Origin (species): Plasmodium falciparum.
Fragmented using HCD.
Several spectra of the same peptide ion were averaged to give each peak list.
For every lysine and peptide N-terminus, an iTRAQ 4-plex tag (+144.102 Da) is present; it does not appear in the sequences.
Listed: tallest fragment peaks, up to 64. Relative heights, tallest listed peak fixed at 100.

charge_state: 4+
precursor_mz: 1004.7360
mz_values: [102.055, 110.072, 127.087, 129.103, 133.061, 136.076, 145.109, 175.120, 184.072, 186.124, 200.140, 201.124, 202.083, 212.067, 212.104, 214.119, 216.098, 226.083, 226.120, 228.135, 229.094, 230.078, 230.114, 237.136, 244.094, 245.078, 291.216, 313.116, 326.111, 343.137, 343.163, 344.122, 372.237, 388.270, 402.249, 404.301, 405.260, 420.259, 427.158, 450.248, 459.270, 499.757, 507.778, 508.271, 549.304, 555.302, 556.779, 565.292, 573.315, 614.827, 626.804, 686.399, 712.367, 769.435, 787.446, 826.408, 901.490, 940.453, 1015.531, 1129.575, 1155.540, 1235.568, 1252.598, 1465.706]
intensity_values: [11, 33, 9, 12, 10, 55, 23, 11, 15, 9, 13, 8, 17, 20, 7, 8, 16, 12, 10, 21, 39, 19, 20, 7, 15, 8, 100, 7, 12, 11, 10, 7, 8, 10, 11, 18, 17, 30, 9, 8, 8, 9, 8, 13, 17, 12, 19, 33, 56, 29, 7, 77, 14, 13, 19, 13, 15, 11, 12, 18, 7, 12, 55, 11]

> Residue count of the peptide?
Its length is 33 residues.

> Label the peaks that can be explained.
291.22 y1; 420.26 y2; 549.30 y3; 712.37 y4; 826.41 y5; 940.45 y6; 1155.54 y8; 1252.60 y9; 626.80 y9++; 1465.71 y11; 372.24 b2; 459.27 b3; 573.32 b4; 686.40 b5; 787.45 b6; 901.49 b7; 1015.53 b8; 1129.58 b9; 402.25 y2-H2O; 1235.57 y9-NH3; 555.30 b4-H2O; 769.44 b6-H2O; 184.07 internal NS-H2O; 186.12 internal NV-CO; 200.14 internal NI-CO; 202.08 internal NS; 214.12 internal NV; 216.10 internal TN; 228.14 internal NI; 229.09 internal NN; 230.08 internal DN; 237.14 internal VH; 244.09 internal QD; 343.14 internal NNN; 450.25 internal VHVN; 102.06 Imm-E; 110.07 Imm-H; 136.08 Imm-Y; 145.11 cleaved tag

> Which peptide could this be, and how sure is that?
INSNITNNNVINSSNQDNDVHVNVPSQNNYEEK - 99%

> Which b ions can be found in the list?
b2, b3, b4, b5, b6, b7, b8 and b9.

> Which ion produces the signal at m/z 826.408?
The identity of the m/z 826.408 peak is y5: the last 5 residues (NYEEK), charge 1+.